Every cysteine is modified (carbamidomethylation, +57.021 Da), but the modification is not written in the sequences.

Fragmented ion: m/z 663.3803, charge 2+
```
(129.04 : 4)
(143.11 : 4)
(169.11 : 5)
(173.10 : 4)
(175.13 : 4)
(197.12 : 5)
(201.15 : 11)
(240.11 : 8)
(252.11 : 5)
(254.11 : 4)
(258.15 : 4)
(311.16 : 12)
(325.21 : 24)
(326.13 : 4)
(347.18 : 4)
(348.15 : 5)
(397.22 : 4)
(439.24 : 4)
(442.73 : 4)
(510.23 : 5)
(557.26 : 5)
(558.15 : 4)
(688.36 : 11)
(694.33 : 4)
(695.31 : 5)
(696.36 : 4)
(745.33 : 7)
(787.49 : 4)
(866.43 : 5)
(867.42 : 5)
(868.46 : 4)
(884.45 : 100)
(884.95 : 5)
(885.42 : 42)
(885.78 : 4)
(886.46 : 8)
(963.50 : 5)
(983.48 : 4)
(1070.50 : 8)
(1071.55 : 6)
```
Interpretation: AAISVPVGNATLGR
Estimated confidence: high, 99%
Modified residues: none; Mass error: -0.2 ppm; Bond coverage: 8 of 13; Protein's organism: Trichodesmium erythraeum; Precursor neutral mass: 1324.746 Da; Order not fixed by the main ion series: N9-G13
Interpreted peaks: 175.13: y1+; 688.36: y7+; 787.49: y8+; 884.45: y9+; 442.73: y9++; 983.48: y10+; 1070.50: y11+; 143.11: b2+; 695.31: b8+; 866.43: y9-H2O+; 325.21: b4-H2O+; 963.50: b11-H2O+; 1071.55: y11+ iso1

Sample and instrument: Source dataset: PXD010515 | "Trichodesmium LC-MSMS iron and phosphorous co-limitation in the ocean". Organism of origin: Trichodesmium erythraeum IMS101. Sample details: strain: IMS101. Cleaved with trypsin. MS/MS acquired on Orbitrap Fusion. The fragment scans are low resolution (about ±0.5 m/z).